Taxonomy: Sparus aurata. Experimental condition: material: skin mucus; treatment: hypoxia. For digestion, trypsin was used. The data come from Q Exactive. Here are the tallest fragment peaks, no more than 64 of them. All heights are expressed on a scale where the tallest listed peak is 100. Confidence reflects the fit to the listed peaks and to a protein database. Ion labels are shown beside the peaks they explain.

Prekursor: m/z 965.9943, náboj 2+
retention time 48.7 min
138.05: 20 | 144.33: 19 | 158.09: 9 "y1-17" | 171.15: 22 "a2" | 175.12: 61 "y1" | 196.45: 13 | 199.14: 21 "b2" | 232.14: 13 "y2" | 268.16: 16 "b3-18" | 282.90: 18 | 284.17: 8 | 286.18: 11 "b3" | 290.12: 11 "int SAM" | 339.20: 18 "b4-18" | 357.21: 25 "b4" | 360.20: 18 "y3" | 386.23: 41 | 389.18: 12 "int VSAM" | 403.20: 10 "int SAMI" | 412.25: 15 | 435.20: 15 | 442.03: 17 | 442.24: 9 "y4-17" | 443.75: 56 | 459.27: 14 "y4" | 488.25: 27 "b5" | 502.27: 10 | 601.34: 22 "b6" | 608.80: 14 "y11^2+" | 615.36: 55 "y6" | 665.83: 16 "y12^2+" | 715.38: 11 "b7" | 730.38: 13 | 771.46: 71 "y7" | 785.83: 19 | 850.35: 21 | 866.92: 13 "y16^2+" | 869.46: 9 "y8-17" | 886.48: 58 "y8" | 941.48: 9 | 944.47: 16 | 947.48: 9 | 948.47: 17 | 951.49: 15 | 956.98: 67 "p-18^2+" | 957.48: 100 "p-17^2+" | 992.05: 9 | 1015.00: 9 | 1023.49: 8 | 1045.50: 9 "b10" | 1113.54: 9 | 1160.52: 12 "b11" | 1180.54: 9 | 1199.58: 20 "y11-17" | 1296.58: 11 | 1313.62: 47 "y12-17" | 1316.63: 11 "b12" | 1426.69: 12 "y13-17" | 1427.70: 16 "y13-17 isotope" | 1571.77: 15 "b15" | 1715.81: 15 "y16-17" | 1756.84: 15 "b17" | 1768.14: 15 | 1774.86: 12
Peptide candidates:
  VVSAMINSQDDRGVVQGR | 99%
Modifications: none | Formula: C78H135N27O28S | Bond coverage: 13 of 17 | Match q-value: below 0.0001 | Source protein: Protein-glutamine gamma-glutamyltransferase 2 (A0A671URP0) | Measured neutral mass: 1929.974 Da | Residues whose order the peaks leave open: S8-D10, G13-V14